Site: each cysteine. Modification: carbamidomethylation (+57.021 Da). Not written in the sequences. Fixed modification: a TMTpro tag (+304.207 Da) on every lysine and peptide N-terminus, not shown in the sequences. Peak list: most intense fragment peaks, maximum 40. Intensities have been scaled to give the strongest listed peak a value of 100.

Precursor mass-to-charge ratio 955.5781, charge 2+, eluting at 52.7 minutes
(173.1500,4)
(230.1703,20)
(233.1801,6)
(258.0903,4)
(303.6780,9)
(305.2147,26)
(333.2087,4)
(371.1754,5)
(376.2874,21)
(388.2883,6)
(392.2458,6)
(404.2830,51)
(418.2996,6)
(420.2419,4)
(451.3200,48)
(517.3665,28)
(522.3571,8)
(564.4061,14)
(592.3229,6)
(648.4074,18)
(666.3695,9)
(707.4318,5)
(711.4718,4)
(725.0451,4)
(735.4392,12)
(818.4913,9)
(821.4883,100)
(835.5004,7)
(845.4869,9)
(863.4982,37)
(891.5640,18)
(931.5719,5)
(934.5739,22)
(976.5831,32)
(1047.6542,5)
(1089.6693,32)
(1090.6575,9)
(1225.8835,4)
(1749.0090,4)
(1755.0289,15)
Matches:
1. VIMSQILPCIK: near certain, 99%
PTMs: only the fixed ones | Monoisotopic mass: 1909.1390 Da | Precursor error: +1.4 ppm | Share of listed intensity explained: 74% | Bond coverage: 9 of 10 | Protein match: Serine/threonine-protein phosphatase 2A 65 kDa regulatory subunit A alpha isoform (PPP2R1A, P30153) | Species: Homo sapiens | Measured neutral mass: 1909.142 Da | Cleavage: one end was not made by the enzyme
Fragment matches: 451.3200 -> y1 +K, 564.4061 -> y2 +I, 821.4883 -> y4 +PC, 934.5739 -> y5 +L, 1047.6542 -> y6 +I, 404.2830 -> b1 +V, 517.3665 -> b2 +I, 648.4074 -> b3 +M, 735.4392 -> b4 +S, 863.4982 -> b5 +Q, 976.5831 -> b6 +I, 1089.6693 -> b7 +L, 845.4869 -> b5-H2O, 376.2874 -> a1, 835.5004 -> a5, 258.0903 -> int PC, 371.1754 -> int LPC, 305.2147 -> intact tag

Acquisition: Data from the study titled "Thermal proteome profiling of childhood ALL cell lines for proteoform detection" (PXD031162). Organism of origin: Homo sapiens. Sample details: material: cells; health: childhood B cell precursor acute lymphoblastic leukemia; extract: soluble protein after heat treatment; fraction: 56. Protease used: trypsin. Fragmentation was carried out by HCD, with Q Exactive HF as the instrument.